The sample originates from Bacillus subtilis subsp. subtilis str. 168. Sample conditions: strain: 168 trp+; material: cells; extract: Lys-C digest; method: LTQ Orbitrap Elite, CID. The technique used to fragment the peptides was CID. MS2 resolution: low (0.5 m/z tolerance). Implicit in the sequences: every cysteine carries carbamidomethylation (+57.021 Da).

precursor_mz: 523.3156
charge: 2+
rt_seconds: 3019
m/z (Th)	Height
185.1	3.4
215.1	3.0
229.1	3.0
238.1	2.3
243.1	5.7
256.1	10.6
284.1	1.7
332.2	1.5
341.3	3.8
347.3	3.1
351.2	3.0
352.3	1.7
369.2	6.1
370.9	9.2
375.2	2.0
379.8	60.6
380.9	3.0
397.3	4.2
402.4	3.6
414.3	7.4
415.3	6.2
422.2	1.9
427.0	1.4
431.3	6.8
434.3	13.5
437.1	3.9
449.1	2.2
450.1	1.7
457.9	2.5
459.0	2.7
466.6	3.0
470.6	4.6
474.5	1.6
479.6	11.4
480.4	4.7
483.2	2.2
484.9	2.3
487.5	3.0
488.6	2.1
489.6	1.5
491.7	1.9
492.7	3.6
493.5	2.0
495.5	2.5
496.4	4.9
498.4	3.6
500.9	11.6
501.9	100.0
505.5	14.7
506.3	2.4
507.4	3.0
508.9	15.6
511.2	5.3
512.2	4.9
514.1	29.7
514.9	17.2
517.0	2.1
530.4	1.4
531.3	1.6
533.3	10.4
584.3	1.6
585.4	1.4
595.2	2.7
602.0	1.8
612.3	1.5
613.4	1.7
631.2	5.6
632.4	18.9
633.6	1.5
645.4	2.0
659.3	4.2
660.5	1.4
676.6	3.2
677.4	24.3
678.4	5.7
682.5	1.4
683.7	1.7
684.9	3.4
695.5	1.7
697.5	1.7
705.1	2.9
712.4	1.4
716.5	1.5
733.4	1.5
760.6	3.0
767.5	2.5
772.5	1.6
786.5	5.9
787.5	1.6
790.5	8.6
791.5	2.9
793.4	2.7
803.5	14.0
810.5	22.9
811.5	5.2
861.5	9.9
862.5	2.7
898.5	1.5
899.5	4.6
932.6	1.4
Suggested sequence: LEK[+43.0058]VVSSLK
Confidence in the match: fairly high
Molecular formula: C46H84N12O15
Calculated mass: 1044.6179 Da
Explained intensity: 14%
Backbone bonds with an ion: 6 of 8
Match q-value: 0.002
From protein: 2,3-dihydro-2,3-dihydroxybenzoate dehydrogenase (dhbA, P39071)
Residues: 45-53
Species: Bacillus subtilis
Neutral mass: 1044.617 Da
Matched peaks: 215.1 a2 | 243.1 b2 | 347.3 y3 | 397.3 b3-NH3 | 414.3 b3 | 434.3 y4 | 496.4 b4-NH3 | 533.3 y5 | 632.4 y6 | 633.6 y6 iso1 | 803.5 y7 | 899.5 b8